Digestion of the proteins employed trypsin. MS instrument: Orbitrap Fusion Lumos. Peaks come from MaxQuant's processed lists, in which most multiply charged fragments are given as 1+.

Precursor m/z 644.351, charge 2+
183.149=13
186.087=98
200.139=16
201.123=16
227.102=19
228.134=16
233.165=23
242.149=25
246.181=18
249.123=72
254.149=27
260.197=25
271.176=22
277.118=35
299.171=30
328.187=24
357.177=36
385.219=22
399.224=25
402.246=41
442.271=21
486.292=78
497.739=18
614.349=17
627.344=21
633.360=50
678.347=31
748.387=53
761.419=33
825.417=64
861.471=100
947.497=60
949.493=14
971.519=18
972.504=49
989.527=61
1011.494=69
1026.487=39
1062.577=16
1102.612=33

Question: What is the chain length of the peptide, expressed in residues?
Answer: Length: 11 residues.

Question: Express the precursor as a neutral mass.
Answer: That works out to 1286.687 Da: (m/z − 1.00728) × 2.

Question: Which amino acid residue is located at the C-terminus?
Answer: The residue is lysine (K).

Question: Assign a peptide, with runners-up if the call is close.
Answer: ANIQLDFPELK, very strong

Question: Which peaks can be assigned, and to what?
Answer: 861.471 [y7], 186.087 [b2], 486.292 [y4], 989.527 [y8], 748.387 [y6], 633.360 [y5], 972.504 [y8-NH3], 357.177 [int. QLD], 1102.612 [y9], 299.171 [b3], 260.197 [y2], 242.149 [int. IQ], 271.176 [a3], 227.102 [int. PE], 971.519 [y8-H2O], 200.139 [int. NI-CO], 228.134 [int. NI]

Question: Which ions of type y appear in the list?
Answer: y2, y4, y5, y6, y7, y8 and y9.

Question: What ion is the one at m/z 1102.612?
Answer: The ion at m/z 1102.612 is y9, corresponding to the last 9 residues (IQLDFPELK), charge 1+.

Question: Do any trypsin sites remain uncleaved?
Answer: No missed cleavages.

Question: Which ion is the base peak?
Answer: m/z 861.471 corresponds to y7, i.e. the last 7 residues (LDFPELK), charge 1+.